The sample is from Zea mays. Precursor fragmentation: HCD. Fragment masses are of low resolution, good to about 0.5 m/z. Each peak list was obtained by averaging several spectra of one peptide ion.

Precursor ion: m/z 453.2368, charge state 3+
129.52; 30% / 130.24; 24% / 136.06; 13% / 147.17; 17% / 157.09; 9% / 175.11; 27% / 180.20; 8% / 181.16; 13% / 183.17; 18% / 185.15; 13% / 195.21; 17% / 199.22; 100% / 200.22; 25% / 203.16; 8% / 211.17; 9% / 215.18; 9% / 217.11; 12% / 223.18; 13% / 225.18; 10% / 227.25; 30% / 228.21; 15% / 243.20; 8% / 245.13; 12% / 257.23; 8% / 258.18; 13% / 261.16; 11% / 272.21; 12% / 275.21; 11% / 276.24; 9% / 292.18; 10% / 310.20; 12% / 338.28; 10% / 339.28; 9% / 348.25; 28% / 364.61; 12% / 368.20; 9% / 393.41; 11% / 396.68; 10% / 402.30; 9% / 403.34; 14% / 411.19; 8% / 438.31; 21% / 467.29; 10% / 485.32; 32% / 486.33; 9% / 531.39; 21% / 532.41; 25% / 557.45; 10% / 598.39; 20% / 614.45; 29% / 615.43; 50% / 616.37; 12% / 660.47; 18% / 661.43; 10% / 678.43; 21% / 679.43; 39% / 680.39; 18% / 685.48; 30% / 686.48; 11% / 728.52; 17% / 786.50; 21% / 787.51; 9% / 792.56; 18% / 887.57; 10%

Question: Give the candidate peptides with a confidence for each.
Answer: LIEDTTSLHSGGK
Probability: 99%

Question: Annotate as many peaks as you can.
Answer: 147.17 y1, 261.16 y3, 348.25 y4, 485.32 y5, 598.39 y6, 685.48 y7, 786.50 y8, 887.57 y9, 227.25 b2, 467.29 y5-H2O, 338.28 b3-H2O, 199.22 a2, 243.20 y3-H2O or y5 2+, 486.33 y5 iso1, 686.48 y7 iso1, 787.51 y8 iso1

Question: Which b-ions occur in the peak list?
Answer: b2.